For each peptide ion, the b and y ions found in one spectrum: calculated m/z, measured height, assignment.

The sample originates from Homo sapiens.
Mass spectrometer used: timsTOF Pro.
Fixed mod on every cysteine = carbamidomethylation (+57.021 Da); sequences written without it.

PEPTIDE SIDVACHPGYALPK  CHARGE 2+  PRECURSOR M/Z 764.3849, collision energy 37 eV
316.150 <66%> "b3"
415.219 <69%> "b4"
486.256 <40%> "b5"
591.350 <55%> "y5"
745.424 <100%> "y7"
783.345 <48%> "b7"
882.483 <50%> "y8"
937.420 <22%> "b9"
1042.514 <53%> "y9"
1113.551 <38%> "y10"
1171.520 <23%> "b11"
1284.604 <40%> "b12"
1327.646 <46%> "y12"

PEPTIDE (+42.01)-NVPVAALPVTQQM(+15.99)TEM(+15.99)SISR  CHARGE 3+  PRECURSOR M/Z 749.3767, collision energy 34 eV
375.235 <36%> "y3"
523.287 <36%> "b5"
594.325 <37%> "b6"
707.409 <47%> "b7"
721.834 <100%> "y12++"
770.361 <22%> "y13++"
804.461 <71%> "b8"
862.421 <52%> "y15++"
996.000 <32%> "y18++"

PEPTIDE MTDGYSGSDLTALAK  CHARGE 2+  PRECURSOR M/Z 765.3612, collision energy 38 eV
348.122 <71%> "b3"
402.271 <100%> "y4"
503.319 <47%> "y5"
568.207 <34%> "b5"
731.430 <98%> "y7"
818.462 <71%> "y8"
875.483 <53%> "y9"
962.515 <65%> "y10"
1125.579 <63%> "y11"
1297.627 <37%> "y13"
1398.675 <63%> "y14"

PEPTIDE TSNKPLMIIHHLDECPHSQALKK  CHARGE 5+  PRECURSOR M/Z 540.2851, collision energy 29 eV
275.208 <78%> "y2"
303.130 <29%> "b3"
337.713 <41%> "y6++"
386.705 <49%> "b7++"
388.292 <24%> "y3"
431.225 <28%> "b4"
454.769 <71%> "y8++"
459.329 <37%> "y4"
499.789 <6%> "b9++"
528.278 <68%> "b5"
587.388 <14%> "y5"
599.306 <34%> "y10++"
636.848 <49%> "b11++"
641.362 <66%> "b6"
656.819 <69%> "y11++"
674.420 <70%> "y6"
713.361 <36%> "y12++"
772.402 <35%> "b7"
781.891 <38%> "y13++"
811.478 <19%> "y7"
850.420 <100%> "y14++"
885.486 <29%> "b8"
906.962 <4%> "y15++"
908.531 <67%> "y8"
963.504 <31%> "y16++"
998.570 <48%> "b9"
1012.496 <25%> "b17++"
1029.025 <41%> "y17++"
1068.562 <22%> "y9"
1085.567 <40%> "y18++"
1135.629 <27%> "b10"
1197.604 <7%> "y10"
1312.631 <10%> "y11"
1425.715 <35%> "y12"

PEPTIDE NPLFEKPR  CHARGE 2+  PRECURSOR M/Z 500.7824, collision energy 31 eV
400.267 <51%> "y3"
529.309 <62%> "y4"
676.378 <100%> "y5"
789.462 <30%> "y6"
886.515 <14%> "y7"

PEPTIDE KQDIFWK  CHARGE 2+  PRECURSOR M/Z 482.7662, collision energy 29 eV
333.192 <25%> "y2"
372.188 <22%> "b3"
485.272 <30%> "b4"
593.345 <37%> "y4"
632.340 <43%> "b5"
708.372 <100%> "y5"
818.420 <25%> "b6"
836.430 <38%> "y6"

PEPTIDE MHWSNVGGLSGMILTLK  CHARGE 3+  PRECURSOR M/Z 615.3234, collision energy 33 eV
269.107 <18%> "b2"
361.245 <100%> "y3"
378.168 <45%> "b6++"
435.190 <44%> "b8++"
455.186 <18%> "b3"
474.329 <40%> "y4"
535.248 <40%> "b10++"
587.413 <26%> "y5"
656.261 <28%> "b5"
718.453 <32%> "y6"
755.329 <44%> "b6"
775.475 <67%> "y7"
812.351 <41%> "b7"
862.507 <89%> "y8"
869.372 <39%> "b8"
975.591 <31%> "y9"
982.456 <34%> "b9"
1032.612 <5%> "y10"
1089.634 <35%> "y11"
1126.510 <33%> "b11"
1257.550 <29%> "b12"

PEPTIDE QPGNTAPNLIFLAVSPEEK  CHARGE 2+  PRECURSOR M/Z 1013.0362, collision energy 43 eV
276.155 <87%> "y2"
502.251 <55%> "y4"
569.268 <43%> "b6"
589.283 <46%> "y5"
759.388 <100%> "y7"
872.472 <28%> "y8"
1628.889 <50%> "y15"